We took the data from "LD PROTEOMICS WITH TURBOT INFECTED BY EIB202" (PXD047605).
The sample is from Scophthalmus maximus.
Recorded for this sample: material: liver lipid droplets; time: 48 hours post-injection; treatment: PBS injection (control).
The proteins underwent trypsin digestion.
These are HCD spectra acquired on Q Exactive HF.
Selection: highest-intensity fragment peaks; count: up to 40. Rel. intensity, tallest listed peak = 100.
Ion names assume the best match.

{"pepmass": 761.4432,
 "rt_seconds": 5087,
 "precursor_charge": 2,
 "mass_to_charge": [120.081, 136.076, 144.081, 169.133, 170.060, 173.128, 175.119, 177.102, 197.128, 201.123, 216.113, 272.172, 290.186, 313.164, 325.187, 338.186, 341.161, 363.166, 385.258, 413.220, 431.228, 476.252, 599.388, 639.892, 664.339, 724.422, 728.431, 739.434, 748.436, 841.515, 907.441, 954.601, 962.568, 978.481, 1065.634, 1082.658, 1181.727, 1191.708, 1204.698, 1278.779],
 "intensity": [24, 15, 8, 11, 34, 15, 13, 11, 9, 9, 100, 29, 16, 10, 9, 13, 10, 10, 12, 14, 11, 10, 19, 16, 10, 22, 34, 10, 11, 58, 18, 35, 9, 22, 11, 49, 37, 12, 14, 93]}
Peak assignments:
175.119	y(1)
272.172	y(2)
385.258	y(3)
599.388	y(5)
728.431	y(6)
841.515	y(7)
954.601	y(8)
1082.658	y(9)
1181.727	y(10)
1278.779	y(11)
639.892	y(11)²⁺
341.161	b(2)
1065.634	y(9)-NH3
664.339	b(5)-NH3
216.113	a(1)
313.164	a(2)
169.133	int(PV-CO)
197.128	int(PV)
325.187	int(PVQ)
Suggested sequence: [Carbamidomethyl]-WPVQLLETLLPR
Estimated confidence: leaning